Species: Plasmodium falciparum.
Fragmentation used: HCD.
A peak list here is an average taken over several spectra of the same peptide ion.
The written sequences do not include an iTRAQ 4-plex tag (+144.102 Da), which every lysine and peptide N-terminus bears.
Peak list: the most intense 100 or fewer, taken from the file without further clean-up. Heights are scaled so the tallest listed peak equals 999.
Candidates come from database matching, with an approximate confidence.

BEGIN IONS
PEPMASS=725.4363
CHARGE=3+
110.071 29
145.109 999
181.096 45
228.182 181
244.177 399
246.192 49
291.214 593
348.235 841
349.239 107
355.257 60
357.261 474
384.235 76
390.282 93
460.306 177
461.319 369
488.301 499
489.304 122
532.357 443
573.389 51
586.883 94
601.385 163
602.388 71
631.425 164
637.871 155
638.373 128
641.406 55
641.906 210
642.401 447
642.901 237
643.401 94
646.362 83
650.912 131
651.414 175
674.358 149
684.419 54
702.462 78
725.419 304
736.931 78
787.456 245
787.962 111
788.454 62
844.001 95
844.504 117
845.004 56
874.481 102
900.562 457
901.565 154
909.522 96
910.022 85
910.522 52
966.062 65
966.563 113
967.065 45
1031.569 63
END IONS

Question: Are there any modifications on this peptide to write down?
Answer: No, none.

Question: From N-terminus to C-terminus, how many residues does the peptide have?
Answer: Residue count: 17.

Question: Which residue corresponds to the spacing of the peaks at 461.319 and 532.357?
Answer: The difference is 71.038, which corresponds to alanine (A), residue mass 71.037.

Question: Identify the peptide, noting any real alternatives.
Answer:
1. VIMITGDQKPTAVAIGK	99%

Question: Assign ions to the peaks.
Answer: 145.109 whole tag, 348.235 y2, 291.214 y1, 488.301 b3, 357.261 b2, 900.562 y8, 642.401 y10-NH3^2, 532.357 y4, 244.177 b1, 461.319 y3, 787.456 y13^2, 642.901 y10-NH3^2+i, 641.906 y10-H2O^2, 460.306 a3, 651.414 y10^2+i, 631.425 y5, 601.385 b4, 637.871 b9^2, 901.565 y8+i, 650.912 y10^2, 638.373 b9^2+i, 489.304 b3+i, 844.504 y14^2+i, 966.563 y16^2+i, 787.962 y13^2+i, 349.239 y2+i, 874.481 b7, 909.522 y15^2, 844.001 y14^2, 643.401 y10-NH3^2+2i, 586.883 y9^2, 910.022 y15^2+i, 702.462 y6, 602.388 b4+i, 966.062 y16^2, 788.454 y13^2+2i, 845.004 y14^2+2i, 684.419 b5-H2O, 910.522 y15^2+2i, 573.389 a4, 967.065 y16^2+2i

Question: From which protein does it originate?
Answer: P-type sodium-transporting ATPase4 (ATP4, A0A143ZZK9), residues 771 to 787.